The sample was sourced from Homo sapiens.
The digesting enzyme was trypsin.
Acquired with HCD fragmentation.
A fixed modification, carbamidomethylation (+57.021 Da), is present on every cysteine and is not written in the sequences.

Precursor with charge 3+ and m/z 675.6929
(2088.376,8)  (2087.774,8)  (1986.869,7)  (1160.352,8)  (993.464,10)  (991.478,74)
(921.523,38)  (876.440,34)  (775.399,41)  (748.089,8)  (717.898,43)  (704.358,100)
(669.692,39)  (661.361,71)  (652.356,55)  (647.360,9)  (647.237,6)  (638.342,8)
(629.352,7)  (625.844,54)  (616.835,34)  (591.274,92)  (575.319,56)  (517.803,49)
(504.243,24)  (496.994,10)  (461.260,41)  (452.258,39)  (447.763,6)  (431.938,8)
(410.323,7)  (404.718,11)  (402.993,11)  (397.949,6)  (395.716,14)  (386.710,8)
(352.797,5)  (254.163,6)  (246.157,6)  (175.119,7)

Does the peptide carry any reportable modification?
Nope.

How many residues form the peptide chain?
Residue count: 19.

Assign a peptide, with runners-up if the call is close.
PRPVSPSSLLDTAISEEAR (prob. 0.99)

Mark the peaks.
175.12 is y1 +R | 246.16 is y2 +A | 504.24 is y4 +EE | 591.27 is y5 +S | 704.36 is y6 +I | 775.40 is y7 +A | 876.44 is y8 +T | 991.48 is y9 +D | 254.16 is b2 +PR | 404.72 is b8^2+ | 921.52 is b9 +L | 461.26 is b9^2+ | 517.80 is b10^2+ +L | 575.32 is b11^2+ +D | 625.84 is b12^2+ +T | 661.36 is b13^2+ +A | 717.90 is b14^2+ +I | 395.72 is b8-H2O^2+ | 452.26 is b9-H2O^2+ | 616.84 is b12-H2O^2+ | 652.36 is b13-H2O^2+ | 669.69 is prec-H2O^3+

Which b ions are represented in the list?
b2, b8, b9, b10, b11, b12, b13 and b14.

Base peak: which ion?
The ion y6 gives the peak at m/z 704.358; it corresponds to the last 6 residues (ISEEAR), charge 1+.

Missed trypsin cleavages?
No site was missed.